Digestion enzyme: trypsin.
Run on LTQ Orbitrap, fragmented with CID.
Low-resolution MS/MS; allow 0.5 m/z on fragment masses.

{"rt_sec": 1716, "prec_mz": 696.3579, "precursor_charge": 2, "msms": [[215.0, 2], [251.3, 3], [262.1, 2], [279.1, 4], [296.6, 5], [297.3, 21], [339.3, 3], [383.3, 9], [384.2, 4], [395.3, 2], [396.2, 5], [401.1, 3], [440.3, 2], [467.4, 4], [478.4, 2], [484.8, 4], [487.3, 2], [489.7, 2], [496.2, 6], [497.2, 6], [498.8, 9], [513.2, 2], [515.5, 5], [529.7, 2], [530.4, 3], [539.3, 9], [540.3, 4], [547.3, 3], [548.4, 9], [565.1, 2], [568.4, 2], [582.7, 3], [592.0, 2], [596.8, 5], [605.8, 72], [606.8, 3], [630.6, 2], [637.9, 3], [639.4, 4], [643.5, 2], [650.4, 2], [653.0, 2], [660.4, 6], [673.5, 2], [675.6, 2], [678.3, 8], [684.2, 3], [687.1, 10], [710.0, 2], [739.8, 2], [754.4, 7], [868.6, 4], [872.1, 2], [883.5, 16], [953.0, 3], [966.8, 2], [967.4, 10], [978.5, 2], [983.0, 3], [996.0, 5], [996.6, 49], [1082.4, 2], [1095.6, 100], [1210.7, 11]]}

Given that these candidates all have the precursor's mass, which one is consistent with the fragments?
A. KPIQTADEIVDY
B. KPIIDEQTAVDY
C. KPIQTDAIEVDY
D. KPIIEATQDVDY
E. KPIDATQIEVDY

A, that is, KPIQTADEIVDY. How many b and y ions does each candidate match? 15 for A, 11 for B, 13 for C, 10 for D and 11 for E.

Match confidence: high
Identified fragments: y_2 = 297.3; y_3 = 396.2; b_3 = 339.3; b_4 = 467.4; b_5 = 568.4; b_6 = 639.4; b_7 = 754.4; b_8 = 883.5; b_9 = 996.6; b_9(2+) = 498.8; b_10 = 1095.6; b_10(2+) = 548.4; b_11 = 1210.7; b_11(2+) = 605.8; y_2-H2O = 279.1; b_10-H2O(2+) = 539.3; parent-H2O(2+) = 687.1